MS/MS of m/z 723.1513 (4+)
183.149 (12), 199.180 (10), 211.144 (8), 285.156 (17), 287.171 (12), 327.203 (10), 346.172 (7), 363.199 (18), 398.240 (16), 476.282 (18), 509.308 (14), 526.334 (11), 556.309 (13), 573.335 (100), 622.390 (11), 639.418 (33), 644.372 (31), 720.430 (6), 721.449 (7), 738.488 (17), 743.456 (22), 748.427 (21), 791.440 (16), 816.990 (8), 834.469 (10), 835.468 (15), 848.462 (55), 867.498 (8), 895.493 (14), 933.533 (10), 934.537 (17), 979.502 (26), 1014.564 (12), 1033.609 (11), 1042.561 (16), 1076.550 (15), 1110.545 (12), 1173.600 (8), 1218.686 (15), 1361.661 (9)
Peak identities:
ion	m/z
y3	363.20
y4	476.28
y5	573.34
y5 2+	287.17
y6	644.37
y7	791.44
y8	848.46
y9	979.50
y10	1110.55
y18 2+	1076.55
b5	526.33
b6	639.42
b7	738.49
b13 2+	743.46
b14 2+	816.99
y3-NH3	346.17
y5-NH3	556.31
b5-NH3	509.31
b6-NH3	622.39
internal PL-CO	183.15
internal PL	211.14
internal AVN	285.16
internal VNL	327.20
internal LAVN	398.24
internal PFPRLH	748.43
Potential peptides:
  KLAVNLVPFPRLHFFMMGFAPLTSR (prob. 0.99)
Calculated monoisotopic mass: 2888.5710 Da; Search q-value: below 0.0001

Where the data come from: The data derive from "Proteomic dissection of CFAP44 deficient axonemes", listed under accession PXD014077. Species of origin: Leishmania mexicana MHOM/GT/2001/U1103. Sample details: strain: MHOM/GT/2001/U1103 Cas9 T7; material: flagellar skeletons (axonemes) of promastigotes; genotype: parental (Cas9 T7); extract: detergent- and salt-insoluble flagellar skeleton fraction. Enzyme used for proteolysis: trypsin. MS/MS on Q Exactive, fragmentation by HCD.